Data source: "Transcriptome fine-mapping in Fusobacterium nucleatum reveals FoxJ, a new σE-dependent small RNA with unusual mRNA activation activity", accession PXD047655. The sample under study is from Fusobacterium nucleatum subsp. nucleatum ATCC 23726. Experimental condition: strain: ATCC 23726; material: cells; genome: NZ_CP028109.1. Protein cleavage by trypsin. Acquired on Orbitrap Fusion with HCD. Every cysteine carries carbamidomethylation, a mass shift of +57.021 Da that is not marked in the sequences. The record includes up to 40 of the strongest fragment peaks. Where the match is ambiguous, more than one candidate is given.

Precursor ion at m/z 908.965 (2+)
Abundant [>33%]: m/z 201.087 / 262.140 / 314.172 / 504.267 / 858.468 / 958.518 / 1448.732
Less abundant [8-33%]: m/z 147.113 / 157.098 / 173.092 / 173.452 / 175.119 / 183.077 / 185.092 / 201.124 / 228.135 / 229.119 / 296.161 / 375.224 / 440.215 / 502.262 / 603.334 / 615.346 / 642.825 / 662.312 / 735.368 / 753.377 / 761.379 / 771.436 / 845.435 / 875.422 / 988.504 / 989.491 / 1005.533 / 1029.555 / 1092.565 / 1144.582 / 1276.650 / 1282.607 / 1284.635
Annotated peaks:
- 147.113: y_1
- 988.504: y_10
- 761.379: y_8
- 662.312: y_7
- 201.124: y_2-NH3
- 875.422: y_9
Call: MVQQQTILNVADNSGAK
Reliability: 90%
Next best: -
Molecular formula: C75H129N23O27S
Calculated monoisotopic mass: 1815.9149 Da
Bond coverage: 5 of 16
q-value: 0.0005
Neutral mass: 1815.915 Da